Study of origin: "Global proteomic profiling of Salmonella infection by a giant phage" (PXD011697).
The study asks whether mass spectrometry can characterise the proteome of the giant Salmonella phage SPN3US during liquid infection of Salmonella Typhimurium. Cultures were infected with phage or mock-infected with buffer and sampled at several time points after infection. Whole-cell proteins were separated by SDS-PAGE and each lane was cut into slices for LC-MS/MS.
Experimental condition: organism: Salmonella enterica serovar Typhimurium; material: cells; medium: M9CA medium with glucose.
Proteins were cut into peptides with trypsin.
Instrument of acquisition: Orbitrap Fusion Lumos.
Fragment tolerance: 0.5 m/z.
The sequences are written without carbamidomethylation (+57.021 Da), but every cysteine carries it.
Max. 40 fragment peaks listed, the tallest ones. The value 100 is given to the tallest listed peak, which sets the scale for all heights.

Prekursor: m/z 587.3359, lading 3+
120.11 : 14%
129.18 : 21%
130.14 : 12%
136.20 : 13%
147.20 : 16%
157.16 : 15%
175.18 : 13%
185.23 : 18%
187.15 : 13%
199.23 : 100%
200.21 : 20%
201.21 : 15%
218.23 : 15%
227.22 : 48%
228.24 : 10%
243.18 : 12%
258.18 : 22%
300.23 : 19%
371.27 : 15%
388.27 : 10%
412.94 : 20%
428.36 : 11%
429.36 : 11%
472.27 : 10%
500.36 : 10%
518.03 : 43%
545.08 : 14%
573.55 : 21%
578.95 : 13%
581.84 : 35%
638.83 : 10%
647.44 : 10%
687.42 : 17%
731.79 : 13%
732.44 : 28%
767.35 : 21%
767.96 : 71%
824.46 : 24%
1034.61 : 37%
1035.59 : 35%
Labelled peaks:
y1: 147.20
y2: 218.23
y4: 388.27
y7: 687.42
y8: 824.46
y8++: 412.94
y10: 1034.61
y10++: 518.03
y12++: 638.83
y14++: 731.79
y15++: 767.35
b2: 227.22
y1-H2O: 129.18
y4-NH3: 371.27
y11-H2O++: 573.55
a2: 199.23
Peptide call: LLAGELEPLHGEIGLAK (prob. 50%); or LLAGELEPIHGEIGLAK (prob. 50%)
The sequence fits with Ile and with Leu.
Neutral mass: 1758.986 Da